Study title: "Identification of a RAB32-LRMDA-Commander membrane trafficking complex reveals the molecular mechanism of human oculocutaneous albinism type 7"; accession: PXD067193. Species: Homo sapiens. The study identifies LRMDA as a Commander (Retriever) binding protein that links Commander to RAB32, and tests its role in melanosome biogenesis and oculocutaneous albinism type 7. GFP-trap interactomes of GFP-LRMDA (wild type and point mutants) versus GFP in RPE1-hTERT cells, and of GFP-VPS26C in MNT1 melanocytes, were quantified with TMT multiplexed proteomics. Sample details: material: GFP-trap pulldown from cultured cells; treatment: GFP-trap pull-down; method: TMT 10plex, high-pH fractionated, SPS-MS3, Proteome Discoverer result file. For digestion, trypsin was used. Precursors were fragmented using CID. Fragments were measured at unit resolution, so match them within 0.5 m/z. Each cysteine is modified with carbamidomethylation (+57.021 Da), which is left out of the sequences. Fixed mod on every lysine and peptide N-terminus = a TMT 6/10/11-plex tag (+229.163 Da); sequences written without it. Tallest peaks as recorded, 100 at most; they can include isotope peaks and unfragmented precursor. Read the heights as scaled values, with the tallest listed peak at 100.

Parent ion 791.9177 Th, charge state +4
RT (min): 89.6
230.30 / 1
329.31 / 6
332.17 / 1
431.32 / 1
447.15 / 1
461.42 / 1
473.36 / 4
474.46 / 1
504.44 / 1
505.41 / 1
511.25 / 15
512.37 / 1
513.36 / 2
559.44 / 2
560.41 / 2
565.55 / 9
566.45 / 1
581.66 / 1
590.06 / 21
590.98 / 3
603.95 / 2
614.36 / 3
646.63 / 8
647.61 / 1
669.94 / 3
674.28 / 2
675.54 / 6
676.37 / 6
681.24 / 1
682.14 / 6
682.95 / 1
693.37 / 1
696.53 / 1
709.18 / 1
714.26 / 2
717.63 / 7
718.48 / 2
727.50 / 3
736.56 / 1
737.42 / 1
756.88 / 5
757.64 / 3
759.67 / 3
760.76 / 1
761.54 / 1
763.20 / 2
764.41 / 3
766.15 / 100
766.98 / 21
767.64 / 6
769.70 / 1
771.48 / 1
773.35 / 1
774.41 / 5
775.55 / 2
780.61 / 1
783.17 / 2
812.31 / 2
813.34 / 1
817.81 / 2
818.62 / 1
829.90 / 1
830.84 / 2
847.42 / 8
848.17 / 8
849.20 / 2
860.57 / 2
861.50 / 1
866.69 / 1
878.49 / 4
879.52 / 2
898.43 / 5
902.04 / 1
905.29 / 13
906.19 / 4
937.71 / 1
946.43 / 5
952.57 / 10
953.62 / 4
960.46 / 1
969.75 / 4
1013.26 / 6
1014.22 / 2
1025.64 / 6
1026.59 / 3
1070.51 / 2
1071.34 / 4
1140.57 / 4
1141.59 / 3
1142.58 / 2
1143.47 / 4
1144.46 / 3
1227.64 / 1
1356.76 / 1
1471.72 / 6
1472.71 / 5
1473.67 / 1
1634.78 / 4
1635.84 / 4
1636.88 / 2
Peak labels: [(473.36, "y2"), (590.06, "y6 2+"), (682.14, "y8 2+"), (717.63, "y9 2+"), (766.15, "y10 2+"), (847.42, "y11 2+"), (565.55, "y11 3+"), (905.29, "y12 2+"), (969.75, "y13 2+"), (1013.26, "y14 2+"), (329.31, "b1"), (513.36, "b3"), (878.49, "b6"), (1025.64, "b7"), (1140.57, "b8"), (1471.72, "b11"), (1634.78, "b12"), (860.57, "b6-H2O"), (727.50, "b11-H2O 2+"), (474.46, "y2 iso1"), (861.50, "b6-H2O iso1"), (879.52, "b6 iso1"), (1026.59, "b7 iso1"), (1141.59, "b8 iso1"), (1472.71, "b11 iso1"), (1635.84, "b12 iso1")]
Candidates:
* VPSYDSFDSEDYPAALPNHKPK: 99%
Modifications: only the fixed ones
Precursor error: -0.6 ppm
Observed mass: 3163.642 Da
Stretches of unproven order: P2-S3, Y4-S6, A15-L16, P17-K20, P21-K22